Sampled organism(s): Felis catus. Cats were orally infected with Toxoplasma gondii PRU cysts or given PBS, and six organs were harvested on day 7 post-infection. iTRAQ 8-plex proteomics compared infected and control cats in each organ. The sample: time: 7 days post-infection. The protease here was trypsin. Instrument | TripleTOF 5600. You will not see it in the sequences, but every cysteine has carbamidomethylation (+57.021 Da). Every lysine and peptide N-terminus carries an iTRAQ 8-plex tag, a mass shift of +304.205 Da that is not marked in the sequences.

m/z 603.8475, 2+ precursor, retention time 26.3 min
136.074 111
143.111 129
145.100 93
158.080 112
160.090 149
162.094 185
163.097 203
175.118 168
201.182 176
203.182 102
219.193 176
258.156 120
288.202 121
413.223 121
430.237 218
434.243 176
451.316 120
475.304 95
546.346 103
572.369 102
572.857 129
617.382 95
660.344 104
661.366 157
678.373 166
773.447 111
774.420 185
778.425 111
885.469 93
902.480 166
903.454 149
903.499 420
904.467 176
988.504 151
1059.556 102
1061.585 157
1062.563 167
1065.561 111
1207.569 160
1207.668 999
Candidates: {"ELMVPGTR": "90%"}
Molecular formula: C45[13C]7H91N14[15N]O15S
Theoretical neutral mass: 1205.6745 Da
Intensity explained: 12%
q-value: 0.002
Protein: Tenascin XB (TNXB, A0ABI7YZP1)
Protein positions: 3565-3572
Protein's organism: Felis catus
Marked peaks: {"y1+": 175.118, "y4+": 430.237, "y6+": 660.344, "b3+": 678.373, "y2-H2O+": 258.156}